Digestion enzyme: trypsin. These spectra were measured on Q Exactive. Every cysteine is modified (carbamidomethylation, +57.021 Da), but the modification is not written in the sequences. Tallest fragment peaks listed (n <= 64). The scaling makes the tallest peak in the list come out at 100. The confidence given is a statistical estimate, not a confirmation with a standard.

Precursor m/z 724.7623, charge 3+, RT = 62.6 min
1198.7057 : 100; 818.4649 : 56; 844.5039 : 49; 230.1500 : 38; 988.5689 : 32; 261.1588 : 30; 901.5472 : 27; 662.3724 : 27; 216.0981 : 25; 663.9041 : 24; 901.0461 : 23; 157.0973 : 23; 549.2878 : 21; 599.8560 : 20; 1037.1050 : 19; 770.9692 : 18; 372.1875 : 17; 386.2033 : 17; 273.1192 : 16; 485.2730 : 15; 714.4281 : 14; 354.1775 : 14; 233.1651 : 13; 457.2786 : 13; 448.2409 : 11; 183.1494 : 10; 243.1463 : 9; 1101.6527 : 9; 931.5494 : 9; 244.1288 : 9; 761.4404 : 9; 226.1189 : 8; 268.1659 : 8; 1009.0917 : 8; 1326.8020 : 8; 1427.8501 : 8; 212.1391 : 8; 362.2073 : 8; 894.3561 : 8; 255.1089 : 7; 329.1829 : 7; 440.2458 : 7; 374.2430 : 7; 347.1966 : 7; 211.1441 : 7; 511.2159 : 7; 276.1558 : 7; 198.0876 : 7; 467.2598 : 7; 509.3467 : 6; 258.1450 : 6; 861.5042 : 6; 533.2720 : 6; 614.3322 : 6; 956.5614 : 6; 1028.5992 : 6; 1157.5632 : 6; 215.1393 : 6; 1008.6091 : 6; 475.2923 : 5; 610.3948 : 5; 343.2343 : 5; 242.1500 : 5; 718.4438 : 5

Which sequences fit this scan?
{"VGSQLFLTKPLGIGVLTTAEK": "confident, 99%"}

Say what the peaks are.
y12 1198.7057; y8 818.4649; y16++ 844.5039; int. TK 230.1500; y10 988.5689; int. LF 261.1588; y17++ isotope 901.5472; y6 662.3724; int. SQ 216.0981; y13++ 663.9041; y17++ 901.0461; b2 157.0973; y5 549.2878; y12++ 599.8560; y20++ 1037.1050; y15++ 770.9692; b4 372.1875; int. GSQL 386.2033; int. GSQ 273.1192; b5 485.2730; y14++ 714.4281; b4-H2O 354.1775; int. LF-CO 233.1651; a5 457.2786; y4 448.2409; int. PL-CO 183.1494; y11 1101.6527; y9 931.5494; b3 244.1288; y7 761.4404; b3-H2O 226.1189; int. PLG 268.1659; y13 1326.8020; y14 1427.8501; int. TK-H2O 212.1391; int. FLT 362.2073; int. GSQ-H2O 255.1089; y3-H2O 329.1829; int. LFL 374.2430; y3 347.1966; int. PL 211.1441; y2 276.1558; int. SQ-H2O 198.0876; b5-H2O 467.2598; y2-H2O 258.1450; b6-H2O 614.3322; b9-H2O 956.5614; int. LT 215.1393; int. LFLT 475.2923; int. LTK 343.2343; int. QL 242.1500

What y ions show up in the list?
y2, y3, y4, y5, y6, y7, y8, y9, y10, y11, y12, y13, y14, y15, y16, y17 and y20.

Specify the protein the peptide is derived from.
Selenide, water dikinase (selD, Q7N406), residues 169 to 189.

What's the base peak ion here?
The signal at m/z 1198.7057 is annotated y12: the last 12 residues (PLGIGVLTTAEK), charge 1+.